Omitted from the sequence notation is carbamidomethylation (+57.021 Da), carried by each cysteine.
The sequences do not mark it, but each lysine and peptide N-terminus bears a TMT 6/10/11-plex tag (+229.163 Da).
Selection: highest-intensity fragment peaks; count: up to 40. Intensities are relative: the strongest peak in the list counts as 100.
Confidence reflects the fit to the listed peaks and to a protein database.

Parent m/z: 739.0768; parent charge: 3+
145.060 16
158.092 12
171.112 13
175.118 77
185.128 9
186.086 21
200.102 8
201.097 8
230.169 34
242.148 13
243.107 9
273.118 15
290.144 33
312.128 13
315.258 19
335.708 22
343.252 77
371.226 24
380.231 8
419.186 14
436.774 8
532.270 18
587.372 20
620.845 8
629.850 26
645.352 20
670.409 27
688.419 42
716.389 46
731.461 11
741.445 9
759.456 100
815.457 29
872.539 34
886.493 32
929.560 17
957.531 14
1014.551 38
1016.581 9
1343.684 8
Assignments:
175.118: y(1)
290.144: y(2)
419.186: y(3)
532.270: y(4)
645.352: y(5)
716.389: y(6)
815.457: y(7)
886.493: y(8)
957.531: y(9)
1014.551: y(10)
1343.684: y(14)
343.252: b(1)
587.372: b(3)
688.419: b(4)
759.456: b(5)
872.539: b(6)
929.560: b(7)
158.092: y(1)-17
273.118: y(2)-17
670.409: b(4)-18
741.445: b(5)-18
315.258: a(1)
731.461: a(5)
145.060: int GS
171.112: int LG
185.128: int AL
186.086: int GQ
200.102: int GAA
242.148: int ALG
243.107: int GQG
230.169: intact tag
Proposed peptide: LPFTALGSGQGAAVALLEDR
Confidence in the match: secure
Mods: only the fixed ones
Chemical formula: C96[13C]4H164N25[15N]O30
Precursor error: -5.7 ppm
Cleavages seen: 16 of 19
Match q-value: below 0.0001
Neutral mass: 2214.209 Da

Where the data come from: Origin (species): Mus musculus. Affinity purification of biotin-tagged PI3K p110δ from primary mouse CD4+ T cells, compared with control purifications from BirA-only mice, identifies the p110δ interactome. Purifications from unstimulated and TCR-stimulated cells were compared, and the interactome of naïve CD4+ T cells was compared with that of IL-2-expanded T cell blasts. Three independent experiments were TMT10plex-labelled and pooled. The proteins were cleaved with trypsin. These are HCD spectra acquired on Q Exactive Plus.